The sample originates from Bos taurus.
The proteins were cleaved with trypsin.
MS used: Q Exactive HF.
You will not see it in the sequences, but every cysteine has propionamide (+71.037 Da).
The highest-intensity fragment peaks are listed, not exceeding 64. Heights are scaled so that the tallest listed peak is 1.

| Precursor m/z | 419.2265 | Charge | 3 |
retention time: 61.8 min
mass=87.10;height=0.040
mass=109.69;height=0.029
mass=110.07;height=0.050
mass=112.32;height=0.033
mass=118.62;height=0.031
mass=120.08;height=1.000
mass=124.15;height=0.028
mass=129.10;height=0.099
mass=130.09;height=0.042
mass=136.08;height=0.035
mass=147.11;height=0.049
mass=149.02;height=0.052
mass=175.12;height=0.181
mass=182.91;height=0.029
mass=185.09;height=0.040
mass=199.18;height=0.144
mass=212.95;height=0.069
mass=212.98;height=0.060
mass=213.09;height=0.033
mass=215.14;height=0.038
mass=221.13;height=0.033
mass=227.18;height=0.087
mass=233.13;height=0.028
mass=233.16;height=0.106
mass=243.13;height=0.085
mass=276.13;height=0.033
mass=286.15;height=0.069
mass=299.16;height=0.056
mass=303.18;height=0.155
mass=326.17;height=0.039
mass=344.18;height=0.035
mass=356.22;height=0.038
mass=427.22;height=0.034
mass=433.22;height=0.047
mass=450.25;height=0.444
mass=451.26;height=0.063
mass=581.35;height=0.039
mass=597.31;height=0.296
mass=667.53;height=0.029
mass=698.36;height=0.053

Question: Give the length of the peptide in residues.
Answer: Peptide length = 10 residues.

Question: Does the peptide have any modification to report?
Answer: No.

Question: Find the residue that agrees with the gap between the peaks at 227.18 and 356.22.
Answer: Spacing 129.04 -> glutamate (E), residue mass 129.04.

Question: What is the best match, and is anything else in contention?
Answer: ILETTTFFQR, very high, 99%

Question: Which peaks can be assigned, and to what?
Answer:
| m/z | ion |
|---|---|
| 120.08 | imm. F |
| 450.25 | y3 |
| 597.31 | y4 |
| 175.12 | y1 |
| 303.18 | y2 |
| 199.18 | a2 |
| 227.18 | b2 |
| 243.13 | internal LE |
| 286.15 | y2-NH3 |
| 299.16 | y4^2 |
| 698.36 | y5 |
| 433.22 | y3-NH3 |
| 326.17 | internal LET-H2O |
| 356.22 | b3 |
| 215.14 | internal LE-CO |
| 344.18 | internal LET |
| 276.13 | internal FQ |

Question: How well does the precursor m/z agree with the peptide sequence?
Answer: theoretical_mz=419.2276; error=-2.5 ppm.

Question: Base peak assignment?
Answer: The ion observed at m/z 120.08 is imm. F. It represents the immonium ion of phenylalanine.

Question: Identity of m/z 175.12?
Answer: m/z 175.12 is assigned as y1, that is, the last residue (R), charge 1+.

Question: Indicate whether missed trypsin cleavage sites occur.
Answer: None present.